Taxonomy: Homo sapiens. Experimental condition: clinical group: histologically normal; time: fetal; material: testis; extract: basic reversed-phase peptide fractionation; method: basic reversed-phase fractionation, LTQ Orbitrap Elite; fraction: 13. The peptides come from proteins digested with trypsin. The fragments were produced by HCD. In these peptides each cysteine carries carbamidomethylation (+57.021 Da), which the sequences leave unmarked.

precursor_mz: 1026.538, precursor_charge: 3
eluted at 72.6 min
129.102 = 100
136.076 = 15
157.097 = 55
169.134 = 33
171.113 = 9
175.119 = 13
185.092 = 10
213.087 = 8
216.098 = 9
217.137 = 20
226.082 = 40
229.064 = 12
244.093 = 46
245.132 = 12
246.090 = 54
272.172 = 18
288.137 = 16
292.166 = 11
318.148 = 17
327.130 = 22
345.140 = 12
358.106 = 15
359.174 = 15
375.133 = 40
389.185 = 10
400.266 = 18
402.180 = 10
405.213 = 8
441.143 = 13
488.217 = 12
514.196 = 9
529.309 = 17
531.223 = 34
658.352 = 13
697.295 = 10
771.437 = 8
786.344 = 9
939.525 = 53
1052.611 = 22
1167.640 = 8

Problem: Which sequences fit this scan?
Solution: [Carbamyl]-LMNETTAVALAYGIYKQDLPALEEKPR (very strong)

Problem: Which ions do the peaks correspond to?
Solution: 129.102 -> a1+, 136.076 -> imm(Y), 157.097 -> b1+, 171.113 -> AV internal, 175.119 -> y1+, 216.098 -> NE-CO internal, 226.082 -> NE-H2O internal, 244.093 -> NE internal, 246.090 -> MN internal, 272.172 -> y2+, 288.137 -> b2+, 292.166 -> YK internal, 327.130 -> NET-H2O internal, 345.140 -> NET internal, 375.133 -> MNE internal, 400.266 -> y3+, 402.180 -> b3+, 405.213 -> LAYG internal, 514.196 -> b4-NH3+, 529.309 -> y4+, 531.223 -> b4+, 658.352 -> y5+, 771.437 -> y6+, 786.344 -> b7-H2O+, 939.525 -> y8+, 1052.611 -> y9+, 1167.640 -> y10+

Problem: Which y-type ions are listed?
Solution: y1, y2, y3, y4, y5, y6, y8, y9 and y10.